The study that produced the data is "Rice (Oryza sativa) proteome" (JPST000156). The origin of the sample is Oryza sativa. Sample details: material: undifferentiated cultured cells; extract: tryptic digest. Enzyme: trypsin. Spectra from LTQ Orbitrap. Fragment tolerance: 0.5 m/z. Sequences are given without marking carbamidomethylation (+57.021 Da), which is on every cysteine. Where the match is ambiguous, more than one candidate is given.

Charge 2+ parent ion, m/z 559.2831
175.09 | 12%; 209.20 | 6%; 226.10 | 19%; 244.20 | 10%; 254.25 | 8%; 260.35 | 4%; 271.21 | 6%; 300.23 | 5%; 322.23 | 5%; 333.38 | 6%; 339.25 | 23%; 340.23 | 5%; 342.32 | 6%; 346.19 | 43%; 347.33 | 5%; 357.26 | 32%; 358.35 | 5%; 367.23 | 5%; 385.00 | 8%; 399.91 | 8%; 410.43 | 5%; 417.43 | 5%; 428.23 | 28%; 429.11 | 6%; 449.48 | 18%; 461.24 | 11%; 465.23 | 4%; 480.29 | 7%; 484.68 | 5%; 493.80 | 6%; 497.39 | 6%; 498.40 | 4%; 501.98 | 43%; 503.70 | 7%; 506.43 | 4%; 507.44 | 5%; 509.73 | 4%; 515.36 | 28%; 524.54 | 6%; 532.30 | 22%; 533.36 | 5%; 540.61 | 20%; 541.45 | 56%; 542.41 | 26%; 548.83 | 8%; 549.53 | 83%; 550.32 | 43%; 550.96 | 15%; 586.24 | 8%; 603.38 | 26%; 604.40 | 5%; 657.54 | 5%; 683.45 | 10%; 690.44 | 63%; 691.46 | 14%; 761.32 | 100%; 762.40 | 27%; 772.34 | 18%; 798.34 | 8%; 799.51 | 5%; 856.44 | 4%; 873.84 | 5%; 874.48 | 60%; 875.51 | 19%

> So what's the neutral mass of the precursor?
Using (m/z − 1.00728) × 2, the mass is 1116.552 Da.

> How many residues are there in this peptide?
12 residues.

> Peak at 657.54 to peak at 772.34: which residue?
The gap is 114.80, which matches aspartate (D), residue mass 115.03.

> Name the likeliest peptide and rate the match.
1) DKLASAADGGGR	99%

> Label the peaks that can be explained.
mz,ion
761.32,y9
690.44,y8
874.48,y10
501.98,y11²⁺
346.19,y4
357.26,b3
515.36,b5
428.23,b4
762.40,y9+i
603.38,y7
339.25,b3-H2O
532.30,y6
226.10,b2-H2O
875.51,y10+i
772.34,b8
691.46,y8+i
175.09,y1
461.24,y5
244.20,b2
271.21,y3-H2O
429.11,b4+i
497.39,b5-H2O
358.35,b3+i
657.54,b7
533.36,y6+i
604.40,y7+i
856.44,y10-H2O

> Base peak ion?
m/z: 761.32 | Ion: y9 | Description: the last 9 residues (ASAADGGGR), charge 1+

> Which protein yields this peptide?
TBCC domain-containing protein 1 (Os02g0194800, A0A0P0VG08), residues 67 to 78.